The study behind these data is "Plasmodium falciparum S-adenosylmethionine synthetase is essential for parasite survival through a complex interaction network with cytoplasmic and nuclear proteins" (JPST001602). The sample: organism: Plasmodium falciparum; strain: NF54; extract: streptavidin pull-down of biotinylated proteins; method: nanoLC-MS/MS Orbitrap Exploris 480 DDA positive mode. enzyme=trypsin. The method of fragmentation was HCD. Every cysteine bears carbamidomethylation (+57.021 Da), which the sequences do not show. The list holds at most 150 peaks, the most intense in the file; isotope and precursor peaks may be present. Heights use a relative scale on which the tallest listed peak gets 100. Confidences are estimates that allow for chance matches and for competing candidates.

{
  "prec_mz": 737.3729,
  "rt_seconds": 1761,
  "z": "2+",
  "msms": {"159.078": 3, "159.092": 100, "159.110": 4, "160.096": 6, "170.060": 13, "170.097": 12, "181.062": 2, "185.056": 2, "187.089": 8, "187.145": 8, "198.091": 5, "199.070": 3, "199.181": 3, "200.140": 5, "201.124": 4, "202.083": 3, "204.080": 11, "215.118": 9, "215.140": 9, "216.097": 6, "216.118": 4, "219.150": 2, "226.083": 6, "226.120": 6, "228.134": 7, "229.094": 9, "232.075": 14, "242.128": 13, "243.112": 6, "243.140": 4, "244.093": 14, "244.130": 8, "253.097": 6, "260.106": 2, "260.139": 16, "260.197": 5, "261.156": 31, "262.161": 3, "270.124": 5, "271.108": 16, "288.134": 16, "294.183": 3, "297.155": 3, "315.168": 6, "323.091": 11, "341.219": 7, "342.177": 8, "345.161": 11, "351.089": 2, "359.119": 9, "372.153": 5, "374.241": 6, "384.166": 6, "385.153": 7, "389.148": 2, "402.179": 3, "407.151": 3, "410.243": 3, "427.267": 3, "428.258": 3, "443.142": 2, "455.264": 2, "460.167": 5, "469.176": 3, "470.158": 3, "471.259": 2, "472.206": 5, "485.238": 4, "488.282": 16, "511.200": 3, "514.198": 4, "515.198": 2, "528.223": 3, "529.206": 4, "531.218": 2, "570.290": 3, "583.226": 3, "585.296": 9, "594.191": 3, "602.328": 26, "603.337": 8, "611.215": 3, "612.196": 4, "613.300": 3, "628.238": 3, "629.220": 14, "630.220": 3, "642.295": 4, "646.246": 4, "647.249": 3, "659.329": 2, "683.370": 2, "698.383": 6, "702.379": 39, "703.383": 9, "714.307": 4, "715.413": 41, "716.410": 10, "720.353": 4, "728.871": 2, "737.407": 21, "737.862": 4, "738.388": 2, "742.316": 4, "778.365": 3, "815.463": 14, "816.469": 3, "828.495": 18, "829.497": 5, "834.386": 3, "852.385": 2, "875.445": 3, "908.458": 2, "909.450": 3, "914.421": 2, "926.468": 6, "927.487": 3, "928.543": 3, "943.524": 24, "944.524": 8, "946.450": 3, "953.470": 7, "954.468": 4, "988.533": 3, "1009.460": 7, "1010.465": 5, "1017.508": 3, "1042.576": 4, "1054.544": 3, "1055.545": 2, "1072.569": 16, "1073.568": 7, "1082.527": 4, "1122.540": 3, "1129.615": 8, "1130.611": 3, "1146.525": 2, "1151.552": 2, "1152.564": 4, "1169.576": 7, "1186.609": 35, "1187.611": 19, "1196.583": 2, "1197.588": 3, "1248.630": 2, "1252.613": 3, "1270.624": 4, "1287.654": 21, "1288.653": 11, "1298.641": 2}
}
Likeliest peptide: WTNEDILNNINK - high, 99%
Calculated monoisotopic mass: 1472.7260 Da
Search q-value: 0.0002
Peak assignments: {"159.092": "immonium W", "715.413": "y6", "1186.609": "y10", "261.156": "y2", "602.328": "y5", "943.524": "y8", "1287.654": "y11", "1187.611": "y10 isotope", "828.495": "y7", "488.282": "y4", "260.139": "a2", "288.134": "b2", "1072.569": "y9", "244.093": "int. NE", "629.220": "b5-NH3", "1288.653": "y11 isotope", "716.410": "y6 isotope", "359.119": "int. NED", "229.094": "int. NN", "585.296": "y5-NH3", "944.524": "y8 isotope", "244.130": "y2-NH3", "342.177": "int. LNN", "228.134": "int. LN", "1073.568": "y9 isotope", "385.153": "b3-NH3", "341.219": "int. ILN", "1169.576": "y10-NH3", "374.241": "y3", "160.096": "immonium W isotope", "384.166": "b3-H2O", "226.083": "int. NE-H2O", "216.097": "int. TN", "698.383": "y6-NH3", "200.140": "int. LN-CO", "460.167": "int. TNED", "270.124": "b2-H2O", "829.497": "y7 isotope", "472.206": "int. NEDI", "646.246": "b5", "1270.624": "y11-NH3", "742.316": "b6-NH3", "514.198": "b4-NH3", "630.220": "b5-NH3 isotope", "402.179": "b3", "1054.544": "y9-H2O", "647.249": "b5 isotope", "262.161": "y2 isotope", "628.238": "b5-H2O", "1055.545": "y9-H2O isotope", "471.259": "y4-NH3", "455.264": "int. ILNN", "531.218": "b4", "515.198": "b4-NH3 isotope"}
Likely co-fragmented peptide: CALSNIIPASTGAAK, charge 2, m/z 737.39; its peaks: b2 232.075, b3 345.161, y8 702.379, y9 815.463, y10 928.543